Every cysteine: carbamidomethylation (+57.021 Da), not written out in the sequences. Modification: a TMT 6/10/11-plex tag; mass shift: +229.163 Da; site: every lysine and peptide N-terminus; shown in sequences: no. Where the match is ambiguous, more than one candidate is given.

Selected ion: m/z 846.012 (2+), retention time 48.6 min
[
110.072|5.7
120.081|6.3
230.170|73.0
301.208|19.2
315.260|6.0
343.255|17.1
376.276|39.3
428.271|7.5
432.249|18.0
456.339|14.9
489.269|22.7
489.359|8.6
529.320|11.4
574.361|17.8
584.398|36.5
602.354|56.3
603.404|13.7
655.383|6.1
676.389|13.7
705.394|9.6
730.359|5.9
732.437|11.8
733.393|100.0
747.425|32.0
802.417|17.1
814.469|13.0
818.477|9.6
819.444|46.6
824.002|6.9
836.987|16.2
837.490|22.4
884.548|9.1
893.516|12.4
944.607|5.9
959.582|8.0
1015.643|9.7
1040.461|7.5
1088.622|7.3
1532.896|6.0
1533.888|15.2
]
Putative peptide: PTTFAVIENLK (prob. 99%)
Molecular formula: C73[13C]8H133N15[15N]2O21
Monoisotopic mass: 1690.0071 Da
Share of listed intensity explained: 35%
Cleavages seen: 8 of 10
Observed mass: 1690.009 Da
Stretches of unproven order: P1-T2, V6-I7
Annotated peaks: 120.081 immonium F | 230.170 whole tag | 376.276 y1 | 428.271 b2 | 489.359 y2 | 529.320 b3 | 603.404 y3 | 676.389 b4 | 732.437 y4 | 747.425 b5 | 837.490 precursor-NH3++ | 944.607 y6 | 959.582 b7 | 1015.643 y7 | 1088.622 b8

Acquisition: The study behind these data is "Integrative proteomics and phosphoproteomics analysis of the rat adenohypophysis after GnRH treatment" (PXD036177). Sample from Rattus norvegicus. The sample: material: adenohypophysis; multiplexed conditions: negative control and GnRH (gonadorelin) treated. The peptides result from digestion with trypsin. Instrument: Q Exactive HF; fragmentation: HCD.